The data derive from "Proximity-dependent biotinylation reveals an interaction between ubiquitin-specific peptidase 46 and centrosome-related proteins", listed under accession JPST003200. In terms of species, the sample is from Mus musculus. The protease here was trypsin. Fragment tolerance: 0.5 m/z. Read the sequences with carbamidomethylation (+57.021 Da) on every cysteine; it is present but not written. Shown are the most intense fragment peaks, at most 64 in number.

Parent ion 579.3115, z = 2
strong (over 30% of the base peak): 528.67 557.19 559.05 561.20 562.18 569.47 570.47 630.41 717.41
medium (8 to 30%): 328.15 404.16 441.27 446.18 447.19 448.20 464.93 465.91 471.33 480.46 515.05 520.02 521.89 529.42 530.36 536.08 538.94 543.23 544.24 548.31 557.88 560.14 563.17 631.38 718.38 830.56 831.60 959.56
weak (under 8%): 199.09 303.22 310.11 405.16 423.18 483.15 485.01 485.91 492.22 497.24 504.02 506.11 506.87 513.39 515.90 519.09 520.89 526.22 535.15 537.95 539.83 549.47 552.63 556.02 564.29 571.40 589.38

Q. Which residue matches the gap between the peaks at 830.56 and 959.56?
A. The gap amounts to 129.00; the matching residue is glutamate (E) at residue mass 129.04.

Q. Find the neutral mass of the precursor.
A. The calculation (m/z − 1.00728) × 2 returns 1156.608 Da.

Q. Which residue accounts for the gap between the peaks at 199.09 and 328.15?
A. With a residue mass of 129.04, glutamate (E) matches the gap of 129.06.

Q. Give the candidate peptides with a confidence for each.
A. TPELSPTERK [high]

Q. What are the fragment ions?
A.
m/z 199.09: b2
m/z 303.22: y2
m/z 310.11: b3-18
m/z 328.15: b3
m/z 423.18: b4-18
m/z 441.27: b4
m/z 480.46: y8^2+
m/z 520.02: y9-18^2+
m/z 528.67: y9^2+
m/z 570.47: precursor-18^2+
m/z 630.41: y5
m/z 631.38: y5 M+1
m/z 717.41: y6
m/z 718.38: y6 M+1
m/z 830.56: y7
m/z 831.60: y7 M+1
m/z 959.56: y8

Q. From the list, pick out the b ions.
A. b2, b3 and b4.

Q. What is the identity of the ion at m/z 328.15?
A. The annotation at m/z 328.15 is b3, which stands for the first 3 residues (TPE), charge 1+.

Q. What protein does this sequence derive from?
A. Acetyl-CoA carboxylase 1 (Acaca, Q5SWU9), residues 2152 to 2161.